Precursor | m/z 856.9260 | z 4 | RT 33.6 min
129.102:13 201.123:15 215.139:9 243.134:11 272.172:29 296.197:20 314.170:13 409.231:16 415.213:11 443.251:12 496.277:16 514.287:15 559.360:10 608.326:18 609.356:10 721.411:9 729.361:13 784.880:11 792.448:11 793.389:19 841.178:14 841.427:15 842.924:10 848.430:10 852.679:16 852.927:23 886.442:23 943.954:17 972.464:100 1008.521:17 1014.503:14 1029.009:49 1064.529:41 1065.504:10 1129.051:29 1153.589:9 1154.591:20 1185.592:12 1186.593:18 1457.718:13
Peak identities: 272.172 y2 | 852.679 precursor-NH3++++ | 852.927 precursor-NH3++++ isotope | 1186.593 b11
Rank 1: QTADKDPIICTGVGQHQMFAAQFFKFDKPR - 60%
Another precursor seems to contribute: VTIEALGDSVQGGSTFSEALAQHPR, 3+, precursor 857.43. Ions: 201.123 b2 | 409.231 y3 | 443.251 b4 | 514.287 b5 | 608.326 y5 | 721.411 y6 | 792.448 y7 | 1008.521 y9 | 1457.718 y14

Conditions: The sample was obtained from Akkermansia muciniphila ATCC BAA-835. Recorded for this sample: strain: MucT (ATCC BAA-835); material: cells; medium: basal medium; treatment: vehicle control; time: 21 h. Proteins were proteolysed with trypsin. Peptides were fragmented with HCD and the spectra were recorded on Orbitrap Exploris 480.